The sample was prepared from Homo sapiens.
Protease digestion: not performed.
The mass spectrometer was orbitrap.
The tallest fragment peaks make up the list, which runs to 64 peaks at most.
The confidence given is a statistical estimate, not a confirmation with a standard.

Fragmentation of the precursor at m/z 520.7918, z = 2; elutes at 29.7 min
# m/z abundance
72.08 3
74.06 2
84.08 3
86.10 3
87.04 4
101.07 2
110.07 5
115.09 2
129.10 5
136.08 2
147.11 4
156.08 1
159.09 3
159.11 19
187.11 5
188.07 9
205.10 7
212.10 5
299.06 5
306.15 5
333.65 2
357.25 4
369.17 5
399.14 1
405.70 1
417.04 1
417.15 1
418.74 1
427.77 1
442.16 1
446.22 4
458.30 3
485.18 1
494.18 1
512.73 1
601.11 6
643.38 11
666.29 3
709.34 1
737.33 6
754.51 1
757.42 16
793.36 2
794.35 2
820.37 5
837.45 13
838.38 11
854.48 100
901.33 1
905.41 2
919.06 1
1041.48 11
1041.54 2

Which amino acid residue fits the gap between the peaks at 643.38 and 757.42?
Measured gap 114.04 versus residue mass 114.04: a match to asparagine (N).

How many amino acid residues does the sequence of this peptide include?
It contains 10 residues.

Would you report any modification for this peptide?
No, nothing to report.

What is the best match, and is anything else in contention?
1. SVPNGQTPLK - high, 99%

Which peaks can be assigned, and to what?
854.48 = y8, 159.11 = a2, 757.42 = y7, 837.45 = y8-NH3, 643.38 = y6, 187.11 = b2, 129.10 = y1-H2O, 212.10 = internal PN, 357.25 = y3, 147.11 = y1, 86.10 = imm L/I, 72.08 = imm V, 84.08 = imm K-NH3, 458.30 = y4, 74.06 = imm T, 101.07 = imm Q, 418.74 = y8-H2O(2+)
Further peaks fit a co-eluting peptide: HERGGEATW/2 at m/z 521.74, with 205.10 = y1, 306.15 = y2, 666.29 = b6, 737.33 = b7, 838.38 = b8, 905.41 = y8